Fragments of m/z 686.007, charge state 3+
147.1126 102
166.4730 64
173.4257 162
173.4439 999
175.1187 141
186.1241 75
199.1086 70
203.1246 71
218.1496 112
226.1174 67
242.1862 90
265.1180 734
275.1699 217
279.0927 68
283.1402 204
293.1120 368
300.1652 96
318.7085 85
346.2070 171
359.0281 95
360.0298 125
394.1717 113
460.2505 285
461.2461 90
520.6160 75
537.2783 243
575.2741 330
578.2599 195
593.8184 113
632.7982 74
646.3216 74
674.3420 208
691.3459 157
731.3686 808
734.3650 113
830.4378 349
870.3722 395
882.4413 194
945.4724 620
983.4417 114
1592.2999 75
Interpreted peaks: 147.1126 = y1, 218.1496 = y2, 275.1699 = y3, 346.2070 = y4, 460.2505 = y5, 575.2741 = y6, 674.3420 = y7, 731.3686 = y8, 830.4378 = y9, 945.4724 = y10, 537.2783 = y11(2+), 593.8184 = y12(2+), 882.4413 = y17(2+), 293.1120 = b2, 870.3722 = b7, 983.4417 = b8, 265.1180 = a2, 186.1241 = internal GK, 242.1862 = internal IK, 300.1652 = internal NGK
Peptide candidates:
- YENGKYDIKDVGVDNAGAK (0.99)
PTMs: none
Formula: C89H138N24O32
Monoisotopic mass: 2054.9909 Da
Explained intensity: 64%
Protein match: Maltose/maltodextrin-binding periplasmic protein (malE, P0AEX9)
Protein's organism: Escherichia coli

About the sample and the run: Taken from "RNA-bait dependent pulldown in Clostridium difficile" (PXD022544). Sample from Clostridioides difficile 630. Sample details: strain: 630; material: cell lysate; extract: RNA-bait pull-down eluate (streptavidin beads). The proteins underwent trypsin digestion. Instrument = Orbitrap Fusion; fragmentation = HCD.